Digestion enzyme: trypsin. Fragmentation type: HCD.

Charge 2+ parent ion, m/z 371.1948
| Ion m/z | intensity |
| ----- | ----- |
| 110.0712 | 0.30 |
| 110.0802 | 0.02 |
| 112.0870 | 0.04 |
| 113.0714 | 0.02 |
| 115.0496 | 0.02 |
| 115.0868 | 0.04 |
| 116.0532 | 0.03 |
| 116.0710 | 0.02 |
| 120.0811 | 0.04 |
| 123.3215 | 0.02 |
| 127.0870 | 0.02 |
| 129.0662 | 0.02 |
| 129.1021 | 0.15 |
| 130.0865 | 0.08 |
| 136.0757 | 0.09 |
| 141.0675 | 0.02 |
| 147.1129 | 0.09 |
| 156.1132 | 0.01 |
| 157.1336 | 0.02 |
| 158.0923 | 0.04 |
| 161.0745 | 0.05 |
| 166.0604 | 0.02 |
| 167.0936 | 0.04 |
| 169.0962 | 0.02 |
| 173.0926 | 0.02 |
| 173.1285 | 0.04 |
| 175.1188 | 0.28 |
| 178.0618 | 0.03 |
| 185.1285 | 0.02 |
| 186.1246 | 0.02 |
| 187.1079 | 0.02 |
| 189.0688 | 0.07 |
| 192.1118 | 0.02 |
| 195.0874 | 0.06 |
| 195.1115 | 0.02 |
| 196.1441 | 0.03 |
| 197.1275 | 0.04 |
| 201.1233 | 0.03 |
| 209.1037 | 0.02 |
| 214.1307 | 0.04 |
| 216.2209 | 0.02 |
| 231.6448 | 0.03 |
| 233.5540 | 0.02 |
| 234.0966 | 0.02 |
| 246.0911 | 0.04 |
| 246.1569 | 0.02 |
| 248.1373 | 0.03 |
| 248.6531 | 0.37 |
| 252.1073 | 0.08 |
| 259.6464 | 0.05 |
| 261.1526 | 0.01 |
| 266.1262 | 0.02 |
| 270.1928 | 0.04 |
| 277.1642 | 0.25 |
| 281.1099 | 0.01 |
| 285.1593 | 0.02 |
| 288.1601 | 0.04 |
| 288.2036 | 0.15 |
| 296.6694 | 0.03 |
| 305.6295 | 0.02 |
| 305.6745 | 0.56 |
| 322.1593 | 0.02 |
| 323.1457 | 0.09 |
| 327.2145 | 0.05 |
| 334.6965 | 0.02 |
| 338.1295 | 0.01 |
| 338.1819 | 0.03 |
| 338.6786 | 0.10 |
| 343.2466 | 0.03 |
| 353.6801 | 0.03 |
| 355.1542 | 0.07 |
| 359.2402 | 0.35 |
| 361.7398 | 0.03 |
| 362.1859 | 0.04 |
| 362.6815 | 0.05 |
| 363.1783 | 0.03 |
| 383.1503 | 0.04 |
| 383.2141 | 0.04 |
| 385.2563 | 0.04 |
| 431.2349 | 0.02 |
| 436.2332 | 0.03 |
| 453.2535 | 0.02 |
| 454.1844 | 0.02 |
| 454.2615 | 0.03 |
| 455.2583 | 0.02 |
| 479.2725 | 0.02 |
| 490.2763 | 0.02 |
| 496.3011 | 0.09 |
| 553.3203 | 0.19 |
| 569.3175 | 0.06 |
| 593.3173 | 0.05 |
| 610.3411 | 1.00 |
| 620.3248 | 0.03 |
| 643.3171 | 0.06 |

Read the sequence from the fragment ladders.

From precursor m/z 371.1948 and charge 2+, the neutral mass comes to 740.375 Da.

y series, C-terminal residue first, counted from water plus a proton (19.018):
y1 175.1188: +156.1010 = R
y2 288.2036: +113.0848 = L/I
y3 359.2402: +71.0366 = A
y4 496.3011: +137.0609 = H
y5 553.3203: +57.0192 = G
y6 610.3411: +57.0208 = G
Subtract the last y ion from the whole peptide (MH+): 131.04 = M

b series, N-terminal residue first, counted from a proton (1.007):
b2 189.0688: +188.0615 = a gap that fits G + M, or S + T (order open)
b3 246.0911: +57.0223 = G
b4 383.1503: +137.0592 = H
b5 454.1844: +71.0341 = A
Remaining mass between the last b ion and MH+ - H2O: 269.19 = a gap that fits L/I + R (order open)

Spectrum assigned to MGGHAIR (calc. 740.375 Da). The ladders do not distinguish L from I.

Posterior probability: 99%
Ion assignments: immonium H 110.0712; immonium R-NH3 112.0870; int. GG 115.0496; int. AI-CO 157.1336; y1-NH3 158.0923; a2 161.0745; int. GH-CO 167.0936; y1 175.1188; int. AI 185.1285; b2 189.0688; int. GH 195.0874; int. HA 209.1037; b3 246.0911; y4^2 248.6531; int. GGH 252.1073; int. GHA 266.1262; y2-H2O 270.1928; y5^2 277.1642; y2 288.2036; y6^2 305.6745; int. GGHA 323.1457; a4 355.1542; y3 359.2402; precursor-H2O^2 362.1859; precursor-NH3^2 362.6815; b4 383.1503; b5 454.1844; y4-NH3 479.2725; y4 496.3011; y5 553.3203; y6-NH3 593.3173; y6 610.3411